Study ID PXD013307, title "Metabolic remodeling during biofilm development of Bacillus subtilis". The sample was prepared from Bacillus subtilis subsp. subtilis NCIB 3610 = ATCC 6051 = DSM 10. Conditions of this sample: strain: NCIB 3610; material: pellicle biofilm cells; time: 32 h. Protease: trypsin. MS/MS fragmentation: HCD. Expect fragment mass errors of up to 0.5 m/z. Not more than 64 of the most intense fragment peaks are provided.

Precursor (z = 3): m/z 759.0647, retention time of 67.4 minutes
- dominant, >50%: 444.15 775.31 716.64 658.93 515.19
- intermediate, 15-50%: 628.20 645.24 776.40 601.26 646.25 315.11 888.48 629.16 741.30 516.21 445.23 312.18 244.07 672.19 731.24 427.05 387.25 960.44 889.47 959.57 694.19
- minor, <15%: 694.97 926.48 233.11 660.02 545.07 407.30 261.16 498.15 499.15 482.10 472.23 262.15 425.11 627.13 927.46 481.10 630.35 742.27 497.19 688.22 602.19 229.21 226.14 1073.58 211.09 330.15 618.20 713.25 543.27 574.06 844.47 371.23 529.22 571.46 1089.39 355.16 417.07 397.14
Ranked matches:
* PVDLGYAPLFNEALFIAGPDR (confidence 99%)
Formula: C107H159N25O30
Theoretical neutral mass: 2274.1685 Da
Error: +1.7 ppm
Matched intensity: 48%
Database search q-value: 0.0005
Organism: Bacillus subtilis
Observed mass: 2274.172 Da
Peak identities: 312.18 -> b3+, 387.25 -> y3+, 425.11 -> b4+, 444.15 -> y4+, 445.23 -> y4+ iso1, 482.10 -> b5+, 497.19 -> y5-H2O+, 498.15 -> y5-NH3+, 515.19 -> y5+, 545.07 -> y10++, 628.20 -> y6+, 645.24 -> b6+, 658.93 -> b12++, 775.31 -> y7+, 776.40 -> y7+ iso1, 888.48 -> y8+, 889.47 -> y8+ iso1, 926.48 -> b9+, 959.57 -> y9+, 1073.58 -> b10+, 1089.39 -> y20++